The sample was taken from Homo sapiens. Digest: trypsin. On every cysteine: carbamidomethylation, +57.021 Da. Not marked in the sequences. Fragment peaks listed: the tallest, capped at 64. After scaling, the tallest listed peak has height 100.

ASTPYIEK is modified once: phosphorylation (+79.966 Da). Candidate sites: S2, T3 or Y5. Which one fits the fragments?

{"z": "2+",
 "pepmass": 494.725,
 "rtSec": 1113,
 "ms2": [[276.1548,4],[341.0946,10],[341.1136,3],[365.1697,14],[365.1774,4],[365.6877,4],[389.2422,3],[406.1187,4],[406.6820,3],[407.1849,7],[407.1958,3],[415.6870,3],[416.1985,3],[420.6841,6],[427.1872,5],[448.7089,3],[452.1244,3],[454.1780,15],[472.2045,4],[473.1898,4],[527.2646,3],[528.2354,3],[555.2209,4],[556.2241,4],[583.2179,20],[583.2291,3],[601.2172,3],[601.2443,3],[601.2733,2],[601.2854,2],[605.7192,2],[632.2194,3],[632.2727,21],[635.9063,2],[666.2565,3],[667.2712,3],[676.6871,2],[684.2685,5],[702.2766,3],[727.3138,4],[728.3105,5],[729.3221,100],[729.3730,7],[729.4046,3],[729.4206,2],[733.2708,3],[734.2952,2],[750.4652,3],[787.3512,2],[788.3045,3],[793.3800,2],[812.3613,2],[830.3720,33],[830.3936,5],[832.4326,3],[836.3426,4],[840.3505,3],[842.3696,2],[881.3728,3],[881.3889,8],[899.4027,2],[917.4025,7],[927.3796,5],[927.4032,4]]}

So it is Y5: ASTPY[Phospho]IEK. Localization to Y5 is in line with y5++ at 365.1697, y4+ at 632.2727 and y5+ at 729.3221; localization to T3 is not. Ion evidence (y4+ at 632.2727, y5+ at 729.3221 and y6+ at 830.3720) fits Y5, not S2.

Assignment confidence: near certain, 99%
Annotated peaks: 729.3221 is y5+; 830.3720 is y6+; 632.2727 is y4+; 583.2179 is int PY[Phospho]IE; 454.1780 is int PY[Phospho]I; 365.1697 is y5++; 917.4025 is y7+; 555.2209 is int TPY[Phospho]I; 276.1548 is y2+; 415.6870 is y6++; 406.6820 is y6-H2O++; 389.2422 is y3+; 899.4027 is y7-H2O+; 812.3613 is y6-H2O+